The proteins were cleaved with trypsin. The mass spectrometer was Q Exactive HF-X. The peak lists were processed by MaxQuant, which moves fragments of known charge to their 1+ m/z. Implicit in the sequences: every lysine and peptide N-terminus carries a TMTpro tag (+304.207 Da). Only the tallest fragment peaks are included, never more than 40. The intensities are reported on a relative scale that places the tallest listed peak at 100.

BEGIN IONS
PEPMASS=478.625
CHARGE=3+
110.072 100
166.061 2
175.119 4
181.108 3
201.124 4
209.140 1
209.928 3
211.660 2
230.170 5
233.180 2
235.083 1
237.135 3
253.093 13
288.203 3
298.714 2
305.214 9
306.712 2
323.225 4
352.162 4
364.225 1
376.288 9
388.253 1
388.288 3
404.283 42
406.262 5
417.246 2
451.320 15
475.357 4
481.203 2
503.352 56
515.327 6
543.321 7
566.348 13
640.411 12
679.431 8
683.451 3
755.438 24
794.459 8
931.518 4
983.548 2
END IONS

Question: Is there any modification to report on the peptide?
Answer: No, none.

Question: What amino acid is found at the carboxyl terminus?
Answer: It is lysine (K).

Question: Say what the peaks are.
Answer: {"451.320": "y1", "566.348": "y2", "679.431": "y3", "794.459": "y4", "931.518": "y5", "404.283": "b1", "503.352": "b2", "640.411": "b3", "755.438": "b4", "983.548": "b6", "376.288": "a1", "475.357": "a2", "209.140": "int. VH-CO", "237.135": "int. VH", "253.093": "int. HD", "352.162": "int. VHD", "481.203": "int. HDLD", "110.072": "immonium H", "305.214": "intact tag"}

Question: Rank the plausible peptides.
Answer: VVHDLDK
Est. probability: 99%

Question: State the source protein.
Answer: Mitochondrial inner membrane protein OXA1L (OXA1L, Q15070), residues 348 to 354.

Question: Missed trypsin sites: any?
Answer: Zero missed sites.

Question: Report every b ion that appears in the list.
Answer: b1, b2, b3, b4 and b6.